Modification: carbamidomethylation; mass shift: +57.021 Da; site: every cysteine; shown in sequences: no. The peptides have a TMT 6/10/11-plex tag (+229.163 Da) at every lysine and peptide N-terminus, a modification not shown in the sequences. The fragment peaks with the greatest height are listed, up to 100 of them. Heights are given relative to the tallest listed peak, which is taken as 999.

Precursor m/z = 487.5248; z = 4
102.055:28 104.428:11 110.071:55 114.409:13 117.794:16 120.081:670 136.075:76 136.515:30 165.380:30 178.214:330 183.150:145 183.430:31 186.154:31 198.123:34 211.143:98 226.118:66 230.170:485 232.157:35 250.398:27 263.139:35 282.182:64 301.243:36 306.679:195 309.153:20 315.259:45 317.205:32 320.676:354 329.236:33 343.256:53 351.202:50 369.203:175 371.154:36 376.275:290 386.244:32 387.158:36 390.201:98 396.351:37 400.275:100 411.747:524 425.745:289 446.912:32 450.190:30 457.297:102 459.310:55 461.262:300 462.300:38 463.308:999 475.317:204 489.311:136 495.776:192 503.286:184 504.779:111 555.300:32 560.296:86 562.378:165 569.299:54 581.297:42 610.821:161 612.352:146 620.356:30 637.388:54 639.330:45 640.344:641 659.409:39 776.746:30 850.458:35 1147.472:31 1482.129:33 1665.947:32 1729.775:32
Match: CLHPLASETFVSK
Match confidence: 99%
Alternatives: none
Modifications: only the fixed ones | Calculated monoisotopic mass: 1946.0701 Da | Error: -0.0 ppm | Intensity explained: 66% | Bond coverage: 11 of 12 | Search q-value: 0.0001 | Protein: Four and a half LIM domains protein 1 (Fhl1, P97447) | Protein positions: 71-83 | Organism: Mus musculus | Precursor neutral mass: 1946.070 Da
Peak annotations: 463.308 [y_2] | 120.081 [Imm-F] | 640.344 [b_3] | 230.170 [cleaved tag] | 320.676 [b_3++] | 461.262 [b_6++] | 376.275 [y_1] | 425.745 [b_5++] | 495.776 [b_7-H2O++] | 503.286 [b_2] | 369.203 [b_4++] | 562.378 [y_3] | 610.821 [b_9-H2O++] | 612.352 [a_3] | 183.150 [int PL-CO] | 504.779 [b_7++] | 390.201 [b_1] | 211.143 [int PL] | 560.296 [b_8-H2O++] | 282.182 [int PLA] | 110.071 [Imm-H] | 569.299 [b_8++] | 232.157 [y_2++] | 102.055 [Imm-E]

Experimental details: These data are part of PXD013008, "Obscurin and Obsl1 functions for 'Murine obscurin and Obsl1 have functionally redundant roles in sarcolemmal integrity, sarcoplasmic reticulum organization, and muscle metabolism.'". The sample derives from Mus musculus. Sample conditions: run type: fraction series; material: tibialis anterior muscle. Enzyme: trypsin. Setup: LTQ Orbitrap Elite, HCD.